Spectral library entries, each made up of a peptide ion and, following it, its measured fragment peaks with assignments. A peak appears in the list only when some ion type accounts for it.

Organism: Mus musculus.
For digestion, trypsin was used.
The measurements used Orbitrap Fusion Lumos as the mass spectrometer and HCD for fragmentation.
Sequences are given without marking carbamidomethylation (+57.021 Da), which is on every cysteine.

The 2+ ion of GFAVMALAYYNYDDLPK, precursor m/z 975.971
```text
(177.101,21) = a2
(205.096,39) = b2
(226.154,12) = y2-H2O
(244.164,43) = y2
(276.133,97) = b3
(278.113,14) = int YN
(302.152,15) = int AVM
(316.169,9) = int MAL
(347.210,14) = a4
(357.249,14) = y3
(373.190,9) = int AVMA
(375.201,21) = b4
(394.126,6) = int YDD
(415.235,6) = int VMAL
(441.175,8) = int YYN
(472.273,18) = y4
(506.242,8) = b5
(508.168,12) = int NYDD
(556.203,7) = int YNYD
(577.281,18) = b6
(587.304,13) = y5
(690.364,10) = b7
(750.368,17) = y6
(761.400,8) = b8
(864.409,31) = y7
(1027.476,52) = y8
(1190.539,81) = y9
(1261.574,100) = y10
(1374.665,51) = y11
(1445.705,44) = y12
(1576.739,40) = y13
```
P(correct): 99%